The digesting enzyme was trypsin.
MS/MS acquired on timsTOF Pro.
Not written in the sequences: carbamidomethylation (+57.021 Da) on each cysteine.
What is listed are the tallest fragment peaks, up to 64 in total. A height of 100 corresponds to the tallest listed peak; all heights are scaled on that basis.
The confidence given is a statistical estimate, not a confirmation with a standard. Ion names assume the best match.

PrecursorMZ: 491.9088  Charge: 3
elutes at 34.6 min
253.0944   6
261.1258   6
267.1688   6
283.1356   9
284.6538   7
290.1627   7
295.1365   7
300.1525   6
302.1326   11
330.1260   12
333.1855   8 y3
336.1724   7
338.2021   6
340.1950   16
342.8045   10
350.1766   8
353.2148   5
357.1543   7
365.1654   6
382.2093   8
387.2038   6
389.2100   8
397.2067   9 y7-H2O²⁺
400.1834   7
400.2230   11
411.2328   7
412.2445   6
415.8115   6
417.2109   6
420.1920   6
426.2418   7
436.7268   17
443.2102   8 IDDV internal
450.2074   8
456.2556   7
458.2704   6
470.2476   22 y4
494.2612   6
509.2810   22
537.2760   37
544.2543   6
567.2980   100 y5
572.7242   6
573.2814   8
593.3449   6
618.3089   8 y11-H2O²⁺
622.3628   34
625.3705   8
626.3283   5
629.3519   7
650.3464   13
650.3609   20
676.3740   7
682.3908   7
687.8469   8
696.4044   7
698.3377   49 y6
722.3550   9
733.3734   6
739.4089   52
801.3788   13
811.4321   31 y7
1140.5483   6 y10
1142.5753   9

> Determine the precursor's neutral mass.
1472.705 Da. Working: subtract the proton mass 1.00728 from the m/z, then multiply by 3.

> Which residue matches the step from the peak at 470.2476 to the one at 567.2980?
With a residue mass of 97.0528, proline (P) matches the gap of 97.0504.

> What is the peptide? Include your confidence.
GYIDDVIMPHGTR [secure]

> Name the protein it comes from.
Propionyl-CoA carboxylase beta chain (CCNA_02054, A0A0H3CB02), residues 471 to 483.